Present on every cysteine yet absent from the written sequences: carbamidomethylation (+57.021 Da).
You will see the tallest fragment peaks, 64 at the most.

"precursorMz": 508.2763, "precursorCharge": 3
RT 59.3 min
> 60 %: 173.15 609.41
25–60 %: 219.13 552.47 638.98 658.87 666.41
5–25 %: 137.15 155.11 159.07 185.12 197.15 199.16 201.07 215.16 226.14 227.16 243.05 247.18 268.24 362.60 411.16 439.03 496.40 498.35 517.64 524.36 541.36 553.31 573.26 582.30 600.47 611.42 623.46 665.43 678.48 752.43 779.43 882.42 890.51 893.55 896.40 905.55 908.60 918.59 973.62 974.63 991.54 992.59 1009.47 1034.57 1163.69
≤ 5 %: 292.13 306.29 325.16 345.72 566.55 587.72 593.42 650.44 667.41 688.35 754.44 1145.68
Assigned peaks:
137.15	y1-H2O
155.11	y1
219.13	a2
247.18	b2
268.24	y2
345.72	y8+++
517.64	y8++
524.36	y4-NH3
541.36	y4
582.30	y9++
638.98	y10++
678.48	y5
688.35	y11++
905.55	y7
1034.57	y8
1145.68	y9-H2O
1163.69	y9
Assignment: FVIEENLHCIIK[Label:13C(6)15N(2)] (99%)
PTMs: a heavy SILAC label on K12; Monoisotopic mass: 1521.8105 Da; Precursor error: -2.2 ppm; Share of listed intensity explained: 29%; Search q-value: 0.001; Measured neutral mass: 1521.807 Da

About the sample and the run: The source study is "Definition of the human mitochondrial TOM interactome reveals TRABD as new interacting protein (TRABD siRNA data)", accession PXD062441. Source species: Homo sapiens. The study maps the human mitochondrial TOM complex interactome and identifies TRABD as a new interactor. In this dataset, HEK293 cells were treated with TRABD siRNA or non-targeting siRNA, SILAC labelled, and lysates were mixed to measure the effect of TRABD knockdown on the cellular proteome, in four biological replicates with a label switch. Recorded for this sample: strain: HEK293 Flp-In T-REx; material: whole cell lysate; medium: SILAC DMEM high glucose with 10% dialyzed FBS; time: 72 h after siRNA transfection; silac mix: TRABD siRNA versus non-targeting siRNA. The peptides result from digestion with trypsin. Instrument: Orbitrap Ascend (fragmentation by HCD). Low-resolution MS/MS; allow 0.5 m/z on fragment masses.